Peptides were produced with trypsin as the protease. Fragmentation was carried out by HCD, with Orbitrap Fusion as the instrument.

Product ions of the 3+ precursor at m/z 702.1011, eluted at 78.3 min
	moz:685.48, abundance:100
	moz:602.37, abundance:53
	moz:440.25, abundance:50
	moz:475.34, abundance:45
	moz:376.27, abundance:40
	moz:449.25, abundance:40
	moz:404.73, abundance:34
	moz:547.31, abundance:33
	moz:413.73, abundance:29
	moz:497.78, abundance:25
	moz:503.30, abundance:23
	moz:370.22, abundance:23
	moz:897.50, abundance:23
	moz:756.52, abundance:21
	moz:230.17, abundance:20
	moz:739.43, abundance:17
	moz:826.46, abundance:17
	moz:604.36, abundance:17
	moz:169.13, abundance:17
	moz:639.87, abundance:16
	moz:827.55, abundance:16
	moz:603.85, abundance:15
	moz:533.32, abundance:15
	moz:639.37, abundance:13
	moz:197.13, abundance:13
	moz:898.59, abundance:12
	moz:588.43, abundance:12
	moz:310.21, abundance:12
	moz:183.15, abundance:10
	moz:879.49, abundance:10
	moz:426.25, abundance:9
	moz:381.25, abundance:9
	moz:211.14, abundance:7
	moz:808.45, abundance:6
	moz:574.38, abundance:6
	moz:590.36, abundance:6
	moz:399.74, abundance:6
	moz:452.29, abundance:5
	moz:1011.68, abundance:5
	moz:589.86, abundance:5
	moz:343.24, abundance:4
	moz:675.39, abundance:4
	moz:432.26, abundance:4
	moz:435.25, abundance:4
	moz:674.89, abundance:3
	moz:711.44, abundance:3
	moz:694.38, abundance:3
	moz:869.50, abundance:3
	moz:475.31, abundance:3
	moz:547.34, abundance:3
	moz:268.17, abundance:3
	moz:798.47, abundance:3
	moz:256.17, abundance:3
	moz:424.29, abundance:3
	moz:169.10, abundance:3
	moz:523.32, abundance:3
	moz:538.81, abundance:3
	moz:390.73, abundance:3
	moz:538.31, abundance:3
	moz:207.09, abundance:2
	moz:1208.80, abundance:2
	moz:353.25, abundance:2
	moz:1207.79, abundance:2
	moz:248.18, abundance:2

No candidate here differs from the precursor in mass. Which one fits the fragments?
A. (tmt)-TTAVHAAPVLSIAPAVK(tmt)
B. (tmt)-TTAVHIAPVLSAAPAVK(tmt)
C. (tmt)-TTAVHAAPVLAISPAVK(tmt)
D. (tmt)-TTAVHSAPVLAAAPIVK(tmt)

It's D: (tmt)-TTAVHSAPVLAAAPIVK(tmt). b and y ions matched in the spectrum: 9 for A, 7 for B, 7 for C and 24 for D.

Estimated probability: 0.99
Matched peaks: 169.10 internal AP; 169.13 internal PV-CO; 183.15 internal PI-CO; 197.13 internal PV; 211.14 internal PI; 230.17 intact tag; 256.17 internal LAA; 268.17 internal APV; 310.21 internal PVL; 343.24 y4++; 370.22 b5++; 376.27 y1; 381.25 internal APVL; 404.73 b6-H2O++; 413.73 b6++; 432.26 b2; 440.25 b7-H2O++; 449.25 b7++; 452.29 internal PVLAA; 475.31 a3; 475.34 y2; 497.78 b8++; 503.30 b3; 523.32 internal PVLAAA; 538.31 b9-H2O++; 538.81 b9-H2O++ iso1; 547.31 b9++; 574.38 a4; 588.43 y3; 602.37 b4; 603.85 b10++; 604.36 b10++ iso1; 639.37 b11++; 639.87 b11++ iso1; 674.89 b12++; 675.39 b12++ iso1; 685.48 y4; 711.44 a5; 739.43 b5; 756.52 y5; 798.47 a6; 808.45 b6-H2O; 826.46 b6; 827.55 y6; 869.50 a7; 879.49 b7-H2O; 897.50 b7; 898.59 y7; 1011.68 y8; 1207.79 y10; 1208.80 y10 iso1